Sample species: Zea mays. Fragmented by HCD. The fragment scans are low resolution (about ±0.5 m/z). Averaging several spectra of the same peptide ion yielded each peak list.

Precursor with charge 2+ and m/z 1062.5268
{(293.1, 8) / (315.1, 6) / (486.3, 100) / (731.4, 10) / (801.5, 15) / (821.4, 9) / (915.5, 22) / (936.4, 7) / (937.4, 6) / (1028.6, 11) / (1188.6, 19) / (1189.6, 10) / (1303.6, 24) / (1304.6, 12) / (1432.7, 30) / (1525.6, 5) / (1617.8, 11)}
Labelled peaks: y4 at 486.3 | y7 +AMI at 801.5 | y8 +N at 915.5 | y9 +L at 1028.6 | y10 +C(cam) at 1188.6 | y11 +D at 1303.6 | y12 +E at 1432.7 | y14 +GK at 1617.8 | b7 at 821.4 | b8 +D at 936.4 | b13 at 1525.6 | y10 isotope at 1189.6 | y11 isotope at 1304.6
Proposed sequence: LTYEGKEDC(cam)LNAMIPTIR (confidence 0.99)
Elemental formula: C91H150N24O30S2
Monoisotopic mass: 2123.0391 Da
Share of listed intensity explained: 90%
Bond coverage: 9 of 17
Order not fixed by the main ion series: L1-E4, G5-K6, A12-M13, P15-R18